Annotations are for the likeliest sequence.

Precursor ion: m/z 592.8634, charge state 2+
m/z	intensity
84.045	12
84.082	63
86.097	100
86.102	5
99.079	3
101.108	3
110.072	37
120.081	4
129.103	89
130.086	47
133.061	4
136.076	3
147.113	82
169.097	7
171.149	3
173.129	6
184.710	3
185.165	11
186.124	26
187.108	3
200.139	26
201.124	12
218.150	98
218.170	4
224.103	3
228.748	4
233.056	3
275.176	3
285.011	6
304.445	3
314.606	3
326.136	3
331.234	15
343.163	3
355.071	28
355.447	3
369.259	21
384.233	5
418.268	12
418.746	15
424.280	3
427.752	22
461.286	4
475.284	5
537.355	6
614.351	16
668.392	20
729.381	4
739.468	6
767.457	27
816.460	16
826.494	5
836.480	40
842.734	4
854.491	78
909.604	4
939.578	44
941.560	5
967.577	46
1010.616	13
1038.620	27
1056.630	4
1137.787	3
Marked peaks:
  84.082 immonium K-NH3
  86.097 immonium L/I
  101.108 immonium K
  129.103 y(1)-H2O
  130.086 y(1)-NH3
  147.113 y(1)
  169.097 PA internal
  185.165 a(2)
  187.108 VS internal
  200.139 y(2)-H2O
  201.124 y(2)-NH3
  218.150 y(2)
  331.234 y(3)
  369.259 b(3)
  384.233 b(7)++
  418.268 y(4)
  418.746 b(8)-H2O++
  427.752 b(8)++
  475.284 b(9)-H2O++
  537.355 b(5)
  668.392 b(6)
  739.468 a(7)
  767.457 b(7)
  816.460 y(8)
  826.494 a(8)
  836.480 b(8)-H2O
  854.491 b(8)
  939.578 a(9)
  967.577 b(9)
  1010.616 a(10)
  1038.620 b(10)
Best hit: VLRPAMVSIAK (99%)
Chemical formula: C53H97N15O13S | Error: +1.0 ppm | Intensity explained: 81% | Species: Helicobacter pylori | Order taken from the database: V1-R3, P4-A5

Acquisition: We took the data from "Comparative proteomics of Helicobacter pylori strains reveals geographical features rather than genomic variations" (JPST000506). The proteins were cleaved with trypsin.